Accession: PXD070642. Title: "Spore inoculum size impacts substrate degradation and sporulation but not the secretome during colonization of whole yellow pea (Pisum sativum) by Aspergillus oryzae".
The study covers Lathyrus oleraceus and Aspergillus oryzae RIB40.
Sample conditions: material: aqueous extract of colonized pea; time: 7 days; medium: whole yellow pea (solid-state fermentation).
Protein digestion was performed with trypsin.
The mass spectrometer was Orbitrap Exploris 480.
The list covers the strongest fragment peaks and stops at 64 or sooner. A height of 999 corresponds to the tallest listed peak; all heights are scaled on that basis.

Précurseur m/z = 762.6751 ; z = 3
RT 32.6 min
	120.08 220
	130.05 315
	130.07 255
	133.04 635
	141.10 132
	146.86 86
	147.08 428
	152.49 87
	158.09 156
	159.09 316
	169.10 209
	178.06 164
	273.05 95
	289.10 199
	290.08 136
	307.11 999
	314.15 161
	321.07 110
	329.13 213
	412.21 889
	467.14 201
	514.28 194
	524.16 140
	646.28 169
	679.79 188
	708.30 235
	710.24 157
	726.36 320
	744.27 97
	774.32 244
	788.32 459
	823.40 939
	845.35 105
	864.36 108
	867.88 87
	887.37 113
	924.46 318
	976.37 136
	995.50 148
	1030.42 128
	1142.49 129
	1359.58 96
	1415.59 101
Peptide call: NAQDGSGTNNANFATPPDGQPGR (prob. 90%)
PTMs: none
Monoisotopic mass: 2285.0057 Da
Error: -1.0 ppm
Matched intensity: 34%
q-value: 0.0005
Protein match: Extracellular metalloproteinase NpI (NpI, Q2U1G7)
Position in protein: 383-405
Species: Aspergillus oryzae
Order taken from the database: N1-Q3, D4-N9, N10-A11, N12-F13, P17-D18, G19-R23
Identified fragments: [(120.08, "imm F"), (158.09, "a2"), (314.15, "b3"), (412.21, "y8(2+)"), (514.28, "y5"), (726.36, "y7"), (823.40, "y8"), (845.35, "b9"), (924.46, "y9"), (995.50, "y10"), (1030.42, "b11")]